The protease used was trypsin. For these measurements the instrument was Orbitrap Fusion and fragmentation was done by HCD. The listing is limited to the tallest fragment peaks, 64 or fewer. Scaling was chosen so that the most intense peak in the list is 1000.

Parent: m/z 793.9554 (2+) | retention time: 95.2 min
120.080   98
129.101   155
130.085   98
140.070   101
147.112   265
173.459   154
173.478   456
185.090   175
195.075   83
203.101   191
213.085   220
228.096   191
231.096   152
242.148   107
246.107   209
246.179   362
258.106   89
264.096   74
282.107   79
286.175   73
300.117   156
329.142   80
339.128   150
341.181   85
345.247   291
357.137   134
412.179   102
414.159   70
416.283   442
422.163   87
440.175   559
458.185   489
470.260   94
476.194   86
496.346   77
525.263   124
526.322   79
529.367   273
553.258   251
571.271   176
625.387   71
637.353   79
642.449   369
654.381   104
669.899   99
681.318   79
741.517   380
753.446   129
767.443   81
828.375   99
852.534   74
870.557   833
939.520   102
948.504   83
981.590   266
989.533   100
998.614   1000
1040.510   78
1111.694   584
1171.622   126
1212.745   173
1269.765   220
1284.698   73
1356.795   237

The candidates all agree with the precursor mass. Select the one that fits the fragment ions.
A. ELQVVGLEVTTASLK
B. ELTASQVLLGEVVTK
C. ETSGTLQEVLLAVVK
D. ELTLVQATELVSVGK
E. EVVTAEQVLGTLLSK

ETSGTLQEVLLAVVK, candidate C. How many b and y ions match? 2 for A, 1 for B, 15 for C, 2 for D and 1 for E.

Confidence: 99%
Annotated peaks: 147.112 y1+ | 246.179 y2+ | 345.247 y3+ | 416.283 y4+ | 529.367 y5+ | 642.449 y6+ | 741.517 y7+ | 870.557 y8+ | 998.614 y9+ | 1111.694 y10+ | 1212.745 y11+ | 1269.765 y12+ | 1356.795 y13+ | 231.096 b2+ | 476.194 b5+ | 129.101 y1-H2O+ | 130.085 y1-NH3+ | 981.590 y9-NH3+ | 669.899 y13-H2O++ | 213.085 b2-H2O+ | 300.117 b3-H2O+ | 357.137 b4-H2O+ | 458.185 b5-H2O+ | 571.271 b6-H2O+ | 1040.510 b10-H2O+ | 203.101 a2+ | 228.096 internal TSG-H2O | 242.148 internal LQ | 246.107 internal TSG | 258.106 internal QE | 470.260 internal LQEV